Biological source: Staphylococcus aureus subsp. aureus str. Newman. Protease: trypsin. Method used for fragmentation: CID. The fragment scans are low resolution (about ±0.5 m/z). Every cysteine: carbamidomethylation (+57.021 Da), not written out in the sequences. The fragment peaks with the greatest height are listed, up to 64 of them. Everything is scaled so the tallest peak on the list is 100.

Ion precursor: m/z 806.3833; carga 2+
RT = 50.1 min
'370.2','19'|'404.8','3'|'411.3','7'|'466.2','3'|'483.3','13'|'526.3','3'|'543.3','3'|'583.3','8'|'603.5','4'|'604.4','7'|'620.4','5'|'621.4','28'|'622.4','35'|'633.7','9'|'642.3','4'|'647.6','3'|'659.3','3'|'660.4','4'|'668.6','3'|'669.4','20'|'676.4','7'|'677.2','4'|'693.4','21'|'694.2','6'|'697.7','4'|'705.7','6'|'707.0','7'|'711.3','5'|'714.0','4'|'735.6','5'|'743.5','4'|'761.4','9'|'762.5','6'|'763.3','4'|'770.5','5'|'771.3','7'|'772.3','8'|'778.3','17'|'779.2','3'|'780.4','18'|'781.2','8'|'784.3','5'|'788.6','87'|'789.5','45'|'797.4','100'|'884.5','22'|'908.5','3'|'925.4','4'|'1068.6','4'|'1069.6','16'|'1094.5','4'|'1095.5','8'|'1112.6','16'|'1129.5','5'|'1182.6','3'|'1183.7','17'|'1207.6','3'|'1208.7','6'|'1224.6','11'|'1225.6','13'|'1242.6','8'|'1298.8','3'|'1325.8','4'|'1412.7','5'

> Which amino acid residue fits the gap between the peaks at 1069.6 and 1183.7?
The gap equals 114.1 and corresponds to asparagine (N), which has a residue mass of 114.0.

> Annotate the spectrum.
370.2 [y3 +TNK(+8.01)], 483.3 [y4 +I], 669.4 [y5 +W], 884.5 [y7 +SQ], 1069.6 [y9 +GQ], 1183.7 [y10 +N], 1298.8 [y11 +D], 1412.7 [y12 +N], 707.0 [y12²⁺], 543.3 [b5], 1129.5 [b10], 1242.6 [b11 +I], 466.2 [y4-NH3], 780.4 [y6-NH3], 411.3 [b4-H2O], 526.3 [b5-NH3], 583.3 [b6-NH3], 711.3 [b7-NH3], 925.4 [b9-H2O], 1112.6 [b10-NH3], 1224.6 [b11-H2O], 1225.6 [b11-NH3]

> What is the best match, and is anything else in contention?
QANDNGQSQWITNK(+8.01) (0.99)

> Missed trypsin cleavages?
No site was missed.